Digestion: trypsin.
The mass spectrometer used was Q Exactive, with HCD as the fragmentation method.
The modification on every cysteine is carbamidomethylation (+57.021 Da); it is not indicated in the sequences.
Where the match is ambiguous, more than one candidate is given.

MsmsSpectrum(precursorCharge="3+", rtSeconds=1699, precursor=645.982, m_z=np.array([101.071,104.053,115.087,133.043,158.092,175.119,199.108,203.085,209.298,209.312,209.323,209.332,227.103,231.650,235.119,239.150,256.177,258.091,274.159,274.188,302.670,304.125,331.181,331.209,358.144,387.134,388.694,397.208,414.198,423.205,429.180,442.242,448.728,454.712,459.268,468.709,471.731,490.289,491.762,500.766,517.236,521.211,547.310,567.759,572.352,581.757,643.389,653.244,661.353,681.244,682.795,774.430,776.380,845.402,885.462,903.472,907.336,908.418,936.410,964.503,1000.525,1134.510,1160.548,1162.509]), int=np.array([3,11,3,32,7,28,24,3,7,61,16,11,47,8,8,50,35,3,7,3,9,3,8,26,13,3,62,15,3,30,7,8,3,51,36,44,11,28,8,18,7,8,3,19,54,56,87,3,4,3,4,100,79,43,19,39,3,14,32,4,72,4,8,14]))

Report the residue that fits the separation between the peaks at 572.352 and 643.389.
Between the peaks lies a gap of 71.037, matching alanine (A), for which the residue mass is 71.037.

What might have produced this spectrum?
VRPHGGGDCPEMALQGVR
ID confidence: very high

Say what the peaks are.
{"175.119": "y1", "274.188": "y2", "331.209": "y3", "459.268": "y4", "572.352": "y5", "643.389": "y6", "774.430": "y7", "903.472": "y8", "1000.525": "y9", "500.766": "y9++", "1160.548": "y10", "256.177": "b2", "490.289": "b4", "547.310": "b5", "274.159": "b5++", "302.670": "b6++", "661.353": "b7", "331.181": "b7++", "776.380": "b8", "388.694": "b8++", "936.410": "b9", "468.709": "b9++", "517.236": "b10++", "1162.509": "b11", "581.757": "b11++", "682.795": "b13++", "158.092": "y1-NH3", "442.242": "y4-NH3", "885.462": "y8-H2O", "491.762": "y9-H2O++", "239.150": "b2-NH3", "908.418": "a9", "1134.510": "a11", "199.108": "PE-CO internal", "203.085": "MA internal", "227.103": "PE internal", "235.119": "PH internal", "258.091": "CP internal", "358.144": "PEM internal", "387.134": "CPE internal", "429.180": "PEMA internal", "521.211": "PHGGGD internal", "101.071": "imm. Q", "104.053": "imm. M", "133.043": "imm. C(cam)"}

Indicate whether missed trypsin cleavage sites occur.
Count: 0.